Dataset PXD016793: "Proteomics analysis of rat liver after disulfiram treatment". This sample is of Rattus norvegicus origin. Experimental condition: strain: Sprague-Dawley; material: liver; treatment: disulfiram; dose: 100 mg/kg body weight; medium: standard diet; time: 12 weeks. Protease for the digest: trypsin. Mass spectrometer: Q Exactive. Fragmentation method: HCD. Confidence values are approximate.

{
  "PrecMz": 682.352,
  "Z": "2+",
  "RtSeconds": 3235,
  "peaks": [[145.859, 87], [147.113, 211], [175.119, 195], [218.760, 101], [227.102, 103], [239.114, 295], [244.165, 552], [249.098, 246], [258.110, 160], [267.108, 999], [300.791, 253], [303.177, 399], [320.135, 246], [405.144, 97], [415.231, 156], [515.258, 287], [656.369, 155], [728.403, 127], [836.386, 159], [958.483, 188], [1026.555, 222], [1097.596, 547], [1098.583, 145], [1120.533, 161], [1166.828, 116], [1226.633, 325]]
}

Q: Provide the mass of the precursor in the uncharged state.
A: Taking the proton mass 1.00728 off the m/z and then multiplying by 2 gives 1362.689 Da.

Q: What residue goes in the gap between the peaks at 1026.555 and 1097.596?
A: A residue mass of 71.037, that of alanine (A), matches the observed gap of 71.041.

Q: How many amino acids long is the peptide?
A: 14 residues long.

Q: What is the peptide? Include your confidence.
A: HEAGEALGAIGNPK, firm, 99%

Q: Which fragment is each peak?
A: 147.113 y1 | 239.114 a2 | 244.165 y2 | 249.098 b2-H2O | 258.110 internal EAG | 267.108 b2 | 320.135 b3-H2O | 415.231 y4 | 656.369 y7 | 836.386 b9 | 1026.555 y11 | 1097.596 y12 | 1120.533 b12 | 1226.633 y13

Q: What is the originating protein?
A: Deoxyhypusine hydroxylase (Dohh, Q5PPJ4), residues 89 to 102; it is shared, with other genes numbering 1.

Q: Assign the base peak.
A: The peak at m/z 267.108 is assigned to b2, which represents the first 2 residues (HE), charge 1+.

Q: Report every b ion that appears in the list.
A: b2, b9 and b12.

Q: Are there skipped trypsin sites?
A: Zero missed sites.